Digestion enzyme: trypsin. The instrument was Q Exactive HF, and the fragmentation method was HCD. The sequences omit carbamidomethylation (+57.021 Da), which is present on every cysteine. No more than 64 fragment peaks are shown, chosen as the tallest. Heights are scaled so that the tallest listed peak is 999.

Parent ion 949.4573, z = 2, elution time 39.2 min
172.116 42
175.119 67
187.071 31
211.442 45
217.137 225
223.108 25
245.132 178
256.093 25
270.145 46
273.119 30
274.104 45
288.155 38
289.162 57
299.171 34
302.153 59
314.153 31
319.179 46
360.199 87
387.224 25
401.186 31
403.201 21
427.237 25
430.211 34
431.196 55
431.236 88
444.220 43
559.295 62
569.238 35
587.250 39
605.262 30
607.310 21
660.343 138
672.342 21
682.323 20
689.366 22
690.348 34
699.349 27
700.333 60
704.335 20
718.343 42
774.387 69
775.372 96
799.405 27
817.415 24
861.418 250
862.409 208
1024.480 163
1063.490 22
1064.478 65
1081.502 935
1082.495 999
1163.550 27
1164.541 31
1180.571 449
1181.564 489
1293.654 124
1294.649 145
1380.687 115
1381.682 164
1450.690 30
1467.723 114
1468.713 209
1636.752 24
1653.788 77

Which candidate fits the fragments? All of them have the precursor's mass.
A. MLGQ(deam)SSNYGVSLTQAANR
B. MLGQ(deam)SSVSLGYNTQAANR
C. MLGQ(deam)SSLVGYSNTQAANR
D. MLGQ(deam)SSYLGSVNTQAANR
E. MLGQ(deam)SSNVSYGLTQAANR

C.

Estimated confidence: 0.95
Identified fragments: {"175.12": "y(1)", "187.07": "int GQ(deam)", "217.14": "a(2)", "245.13": "b(2)", "256.09": "int GQ(deam)S-H2O", "270.15": "int SSL-H2O", "274.10": "int GQ(deam)S", "288.16": "int SSL", "289.16": "y(2)", "302.15": "b(3)", "360.20": "y(3)", "387.22": "int SSLV", "403.20": "a(4)", "431.20": "b(4)", "431.24": "y(4)", "559.30": "y(5)", "587.25": "b(6)-H2O", "605.26": "b(6)", "660.34": "y(6)", "690.35": "a(7)", "700.33": "b(7)-H2O", "718.34": "b(7)", "774.39": "y(7)", "799.41": "b(8)-H2O", "817.42": "b(8)", "861.42": "y(8)", "1024.48": "y(9)", "1063.49": "y(10)-H2O", "1064.48": "y(10)-NH3", "1081.50": "y(10)", "1163.55": "y(11)-NH3", "1180.57": "y(11)", "1293.65": "y(12)", "1294.65": "y(12) 13C", "1380.69": "y(13)", "1381.68": "y(13) 13C", "1450.69": "y(14)-NH3", "1467.72": "y(14)", "1636.75": "y(16)-NH3", "1653.79": "y(16)"}